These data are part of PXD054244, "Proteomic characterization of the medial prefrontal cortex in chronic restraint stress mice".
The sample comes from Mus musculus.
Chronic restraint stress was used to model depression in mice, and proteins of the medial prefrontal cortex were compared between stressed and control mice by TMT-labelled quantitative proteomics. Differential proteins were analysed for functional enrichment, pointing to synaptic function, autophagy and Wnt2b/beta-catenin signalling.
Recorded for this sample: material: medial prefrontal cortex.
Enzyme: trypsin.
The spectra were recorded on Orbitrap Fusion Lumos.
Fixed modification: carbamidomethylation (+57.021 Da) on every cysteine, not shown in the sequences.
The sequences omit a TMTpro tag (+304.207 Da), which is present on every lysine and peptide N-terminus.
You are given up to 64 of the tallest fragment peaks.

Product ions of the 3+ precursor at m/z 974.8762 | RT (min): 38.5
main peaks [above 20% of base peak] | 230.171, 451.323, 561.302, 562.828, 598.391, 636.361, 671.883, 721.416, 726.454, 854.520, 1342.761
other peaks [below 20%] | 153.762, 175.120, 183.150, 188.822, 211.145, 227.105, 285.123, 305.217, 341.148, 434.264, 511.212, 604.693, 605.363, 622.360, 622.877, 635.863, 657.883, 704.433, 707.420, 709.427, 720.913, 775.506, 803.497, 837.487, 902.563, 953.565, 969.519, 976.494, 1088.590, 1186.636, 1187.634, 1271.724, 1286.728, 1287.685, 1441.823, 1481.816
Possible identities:
- EKEEFAVPENSTVQQFK, probability 0.99
Modifications: only the fixed ones
Calculated mass: 2921.5956 Da
Precursor error: +3.8 ppm
Intensity explained: 60%
Bonds covered: 10 of 16
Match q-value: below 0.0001
From protein: Ubiquilin-2 (Ubqln2, Q9QZM0)
Residues: 42-58
Fragment ions: 451.323 (y1), 598.391 (y2), 726.454 (y3), 854.520 (y4), 953.565 (y5), 1481.816 (y10), 434.264 (b1), 562.828 (b4^2), 1271.724 (b5), 636.361 (b5^2), 1342.761 (b6), 671.883 (b6^2), 1441.823 (b7), 721.416 (b7^2), 709.427 (y3-NH3), 837.487 (y4-NH3), 227.105 (int PE), 341.148 (int PEN), 305.217 (cleaved tag)